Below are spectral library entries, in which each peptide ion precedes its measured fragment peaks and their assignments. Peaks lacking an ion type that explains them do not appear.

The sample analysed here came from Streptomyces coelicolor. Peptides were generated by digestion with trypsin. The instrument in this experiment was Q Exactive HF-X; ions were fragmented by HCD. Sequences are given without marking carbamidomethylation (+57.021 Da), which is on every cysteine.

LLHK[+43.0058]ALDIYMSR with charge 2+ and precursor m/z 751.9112
110.072 93 imm H
136.076 11 imm Y
175.119 17 y1+
199.180 13 a2+
251.150 11 int LH
309.164 9 int HK[+43.0058]
346.223 10 b3-H2O+
364.234 47 b3+
393.194 8 y3+
535.336 7 b4+
556.254 15 y4+
630.314 38 y10-NH3++
638.827 32 y10++
669.339 37 y5+
743.399 10 precursor-NH3++
784.364 25 y6+
897.450 32 y7+
968.486 100 y8+
1122.562 19 y9-NH3+
1139.587 15 y9+
Reliability: 90%